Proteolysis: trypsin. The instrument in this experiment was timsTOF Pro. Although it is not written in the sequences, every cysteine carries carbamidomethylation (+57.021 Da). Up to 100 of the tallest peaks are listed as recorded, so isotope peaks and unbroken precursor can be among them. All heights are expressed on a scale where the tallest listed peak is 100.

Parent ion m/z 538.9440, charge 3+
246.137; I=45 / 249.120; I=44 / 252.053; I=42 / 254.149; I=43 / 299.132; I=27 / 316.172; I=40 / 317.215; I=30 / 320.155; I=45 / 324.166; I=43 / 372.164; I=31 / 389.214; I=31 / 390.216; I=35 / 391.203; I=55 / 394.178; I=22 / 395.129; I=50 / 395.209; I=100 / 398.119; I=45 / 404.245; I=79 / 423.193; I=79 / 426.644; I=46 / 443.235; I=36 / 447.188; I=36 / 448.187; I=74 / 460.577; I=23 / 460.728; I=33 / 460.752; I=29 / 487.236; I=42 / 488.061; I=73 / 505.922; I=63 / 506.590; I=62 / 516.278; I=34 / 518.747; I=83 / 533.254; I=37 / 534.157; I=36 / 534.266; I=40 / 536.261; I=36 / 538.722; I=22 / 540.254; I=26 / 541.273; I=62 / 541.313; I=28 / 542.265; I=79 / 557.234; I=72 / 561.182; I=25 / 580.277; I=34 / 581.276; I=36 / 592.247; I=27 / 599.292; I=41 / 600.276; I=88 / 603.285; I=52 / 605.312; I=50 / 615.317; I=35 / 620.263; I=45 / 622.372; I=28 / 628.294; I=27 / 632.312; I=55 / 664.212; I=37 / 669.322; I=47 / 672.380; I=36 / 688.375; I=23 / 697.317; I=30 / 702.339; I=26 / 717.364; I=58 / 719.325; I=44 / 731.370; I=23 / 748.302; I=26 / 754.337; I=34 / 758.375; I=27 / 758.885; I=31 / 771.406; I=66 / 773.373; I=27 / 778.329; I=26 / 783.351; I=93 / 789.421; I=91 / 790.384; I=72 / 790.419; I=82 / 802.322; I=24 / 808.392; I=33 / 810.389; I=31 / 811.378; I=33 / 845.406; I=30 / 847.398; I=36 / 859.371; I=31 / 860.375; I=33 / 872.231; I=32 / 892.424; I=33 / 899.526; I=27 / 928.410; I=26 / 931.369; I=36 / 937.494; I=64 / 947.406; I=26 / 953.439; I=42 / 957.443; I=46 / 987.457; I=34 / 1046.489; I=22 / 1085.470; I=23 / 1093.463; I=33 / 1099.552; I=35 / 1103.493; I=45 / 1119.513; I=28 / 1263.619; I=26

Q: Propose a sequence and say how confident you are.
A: VPGVYYFTFHSVAK (high, 99%)

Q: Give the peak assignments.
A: 254.149 b3+ | 317.215 y3+ | 395.209 y7++ | 404.245 y4+ | 505.922 y13+++ | 516.278 b5+ | 541.273 y9-H2O++ | 541.313 y5+ | 688.375 y6+ | 758.375 y13++ | 771.406 y7-H2O+ | 789.421 y7+ | 790.419 y7+ M+1 | 808.392 b7-H2O+ | 1099.552 y9+